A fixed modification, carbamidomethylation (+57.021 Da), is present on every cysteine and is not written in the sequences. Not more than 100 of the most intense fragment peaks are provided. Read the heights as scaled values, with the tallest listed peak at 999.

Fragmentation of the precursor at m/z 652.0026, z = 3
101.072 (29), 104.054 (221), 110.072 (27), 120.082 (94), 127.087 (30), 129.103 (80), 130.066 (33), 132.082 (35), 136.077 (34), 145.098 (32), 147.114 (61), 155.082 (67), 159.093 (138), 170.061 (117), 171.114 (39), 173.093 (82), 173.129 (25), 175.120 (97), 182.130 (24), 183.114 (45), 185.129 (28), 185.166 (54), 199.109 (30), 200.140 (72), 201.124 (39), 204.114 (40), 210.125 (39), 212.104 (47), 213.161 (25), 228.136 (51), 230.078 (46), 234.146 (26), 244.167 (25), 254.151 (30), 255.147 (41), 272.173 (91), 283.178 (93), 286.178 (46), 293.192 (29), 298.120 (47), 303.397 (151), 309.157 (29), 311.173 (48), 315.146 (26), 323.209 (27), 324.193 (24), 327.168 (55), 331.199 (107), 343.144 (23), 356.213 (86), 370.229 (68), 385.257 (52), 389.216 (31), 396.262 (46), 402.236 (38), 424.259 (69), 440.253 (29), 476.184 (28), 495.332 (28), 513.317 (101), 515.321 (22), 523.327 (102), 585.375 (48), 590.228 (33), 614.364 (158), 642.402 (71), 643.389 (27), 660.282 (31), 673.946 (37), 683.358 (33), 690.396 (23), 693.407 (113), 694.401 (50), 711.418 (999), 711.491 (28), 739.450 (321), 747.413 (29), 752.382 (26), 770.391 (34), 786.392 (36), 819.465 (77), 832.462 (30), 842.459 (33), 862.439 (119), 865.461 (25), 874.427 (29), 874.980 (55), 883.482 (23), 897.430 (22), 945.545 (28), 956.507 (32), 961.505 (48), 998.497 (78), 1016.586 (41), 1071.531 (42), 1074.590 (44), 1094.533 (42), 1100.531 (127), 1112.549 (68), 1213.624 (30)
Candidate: GPGVLVCSIDNMPTQLPR (firm)
Explained intensity: 53%
Bond coverage: 16 of 17
Annotated peaks:
101.07  immonium Q
104.05  immonium M
127.09  a2
155.08  b2
171.11  internal PT-CO
173.13  internal SI-CO
175.12  y1
183.11  internal SI-H2O
185.17  internal VL-CO
199.11  internal PT
201.12  internal SI
212.10  b3
213.16  internal VL
230.08  internal DN
254.15  internal PGV
255.15  y2-NH3
272.17  y2
283.18  a4
309.16  internal PTQ-H2O
311.17  b4
327.17  internal PTQ
343.14  internal NMP
356.21  y6^2
385.26  y3
396.26  a5
424.26  b5
440.25  internal PTQL
476.18  internal CSID
495.33  a6
513.32  y4
523.33  b6
614.36  y5
683.36  b7
693.41  y6-H2O
711.42  y6
752.38  b8-H2O
770.39  b8
842.46  y7
865.46  b9-H2O
883.48  b9
956.51  y8
998.50  b10
1071.53  y9
1094.53  b11-H2O
1112.55  b11

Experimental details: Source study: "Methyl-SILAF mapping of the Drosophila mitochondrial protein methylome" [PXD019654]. The sample derives from Drosophila melanogaster. Digestion of the proteins employed trypsin. Method used for fragmentation: HCD.